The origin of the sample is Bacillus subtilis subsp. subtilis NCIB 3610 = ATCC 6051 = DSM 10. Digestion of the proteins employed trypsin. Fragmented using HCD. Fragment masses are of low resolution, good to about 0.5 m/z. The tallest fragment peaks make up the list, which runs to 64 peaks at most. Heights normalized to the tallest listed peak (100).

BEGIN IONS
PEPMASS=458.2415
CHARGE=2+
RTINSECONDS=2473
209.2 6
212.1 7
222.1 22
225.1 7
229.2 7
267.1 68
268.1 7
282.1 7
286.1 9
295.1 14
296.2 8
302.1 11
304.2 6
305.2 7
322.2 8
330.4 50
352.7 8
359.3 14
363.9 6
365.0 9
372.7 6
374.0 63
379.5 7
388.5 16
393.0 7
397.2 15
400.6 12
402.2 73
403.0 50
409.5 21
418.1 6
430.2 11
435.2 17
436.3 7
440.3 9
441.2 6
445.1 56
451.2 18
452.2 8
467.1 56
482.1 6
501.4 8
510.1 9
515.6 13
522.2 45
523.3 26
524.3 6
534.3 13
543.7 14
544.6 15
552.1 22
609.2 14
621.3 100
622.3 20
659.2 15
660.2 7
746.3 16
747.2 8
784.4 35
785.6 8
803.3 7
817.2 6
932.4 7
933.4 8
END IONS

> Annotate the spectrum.
322.2	y2 +FR
435.2	y3 +L
534.3	y4 +V
621.3	y5 +S
784.4	y6 +Y
295.1	b2 +MY
304.2	y2-H2O
305.2	y2-NH3
267.1	a2
436.3	y3 isotope
622.3	y5 isotope
785.6	y6 isotope

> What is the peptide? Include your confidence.
1. MYSVLFR - 98%

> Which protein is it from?
Uncharacterized phosphotransferase YvkC (yvkC, O34796), residues 1 to 7.

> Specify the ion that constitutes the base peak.
Peak at m/z 621.3, assigned y5: the last 5 residues (SVLFR), charge 1+.